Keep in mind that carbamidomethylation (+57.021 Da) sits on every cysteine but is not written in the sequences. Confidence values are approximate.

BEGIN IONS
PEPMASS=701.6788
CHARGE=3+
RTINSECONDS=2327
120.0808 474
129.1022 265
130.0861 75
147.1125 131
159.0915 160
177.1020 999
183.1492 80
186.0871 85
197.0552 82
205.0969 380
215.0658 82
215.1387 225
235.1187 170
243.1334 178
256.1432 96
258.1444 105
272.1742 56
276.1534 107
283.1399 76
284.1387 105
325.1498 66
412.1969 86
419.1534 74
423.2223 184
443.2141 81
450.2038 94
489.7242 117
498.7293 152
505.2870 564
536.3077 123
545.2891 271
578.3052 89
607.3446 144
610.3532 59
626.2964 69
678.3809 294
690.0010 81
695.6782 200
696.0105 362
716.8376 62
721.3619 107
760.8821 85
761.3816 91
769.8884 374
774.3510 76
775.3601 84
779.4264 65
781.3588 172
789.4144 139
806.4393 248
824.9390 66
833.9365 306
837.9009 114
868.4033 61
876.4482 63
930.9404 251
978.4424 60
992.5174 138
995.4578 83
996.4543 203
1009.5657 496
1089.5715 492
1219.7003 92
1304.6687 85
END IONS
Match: FECKPHSQPWQAALFEK
Probability: 0.90
Other possibilities: none
PTMs: only the fixed ones | Molecular formula: C97H139N25O26S | Matched intensity: 45% | Cleavages seen: 13 of 16 | Protein match: Kallikrein-11 (KLK11, Q9UBX7) | Protein positions: 58-74 | Residues the ladder does not order: F1-C3, S7-Q8
Fragment matches: imm F 120.0808; y1-18 129.1022; y1-17 130.0861; y1 147.1125; imm W 159.0915; internal-PH 235.1187; internal-PW-28 256.1432; y2-18 258.1444; y2 276.1534; internal-PW 284.1387; internal-QPW 412.1969; y3 423.2223; y4 536.3077; y9^2 545.2891; y5 607.3446; y6 678.3809; y12^2 721.3619; y13-18^2 760.8821; y13-17^2 761.3816; y13^2 769.8884; y7-17 789.4144; y7 806.4393; y14-18^2 824.9390; y14^2 833.9365; y8 992.5174; y9 1089.5715; y11 1304.6687

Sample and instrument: Organism of origin: Homo sapiens. Ions fragmented via HCD.